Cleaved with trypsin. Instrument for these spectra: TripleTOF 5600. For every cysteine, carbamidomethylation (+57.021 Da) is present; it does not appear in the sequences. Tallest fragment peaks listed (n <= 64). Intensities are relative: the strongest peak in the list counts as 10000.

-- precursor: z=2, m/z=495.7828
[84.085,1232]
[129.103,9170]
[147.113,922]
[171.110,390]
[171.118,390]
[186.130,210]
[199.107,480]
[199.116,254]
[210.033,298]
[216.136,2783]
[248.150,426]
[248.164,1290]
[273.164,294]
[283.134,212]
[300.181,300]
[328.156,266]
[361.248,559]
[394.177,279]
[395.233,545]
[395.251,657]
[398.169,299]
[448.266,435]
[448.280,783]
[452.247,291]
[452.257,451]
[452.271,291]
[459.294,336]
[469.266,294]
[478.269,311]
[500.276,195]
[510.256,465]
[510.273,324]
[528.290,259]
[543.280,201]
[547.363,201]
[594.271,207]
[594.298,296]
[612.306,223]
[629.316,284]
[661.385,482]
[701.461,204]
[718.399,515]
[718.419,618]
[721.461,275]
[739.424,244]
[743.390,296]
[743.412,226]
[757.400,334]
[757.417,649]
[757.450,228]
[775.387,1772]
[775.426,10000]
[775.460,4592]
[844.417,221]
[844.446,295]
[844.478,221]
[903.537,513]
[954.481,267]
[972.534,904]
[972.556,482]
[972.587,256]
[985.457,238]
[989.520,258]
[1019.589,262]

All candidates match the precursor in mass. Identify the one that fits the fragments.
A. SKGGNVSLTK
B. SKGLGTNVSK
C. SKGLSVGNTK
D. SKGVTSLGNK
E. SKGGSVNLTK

Option A. The b and y ion matches total 13 for A, 8 for B, 9 for C, 7 for D and 11 for E.

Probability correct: 0.99
Fragment assignments: 147.113 -> y1 +K, 248.164 -> y2 +T, 361.248 -> y3 +L, 448.280 -> y4 +S, 661.385 -> y6 +NV, 718.419 -> y7 +G, 775.426 -> y8 +G, 903.537 -> y9 +K, 452.271 -> y9^2, 216.136 -> b2 +SK, 543.280 -> b6, 743.412 -> b8 +SL, 844.446 -> b9 +T, 129.103 -> y1-H2O, 757.417 -> y8-H2O, 199.107 -> b2-NH3, 612.306 -> b7-H2O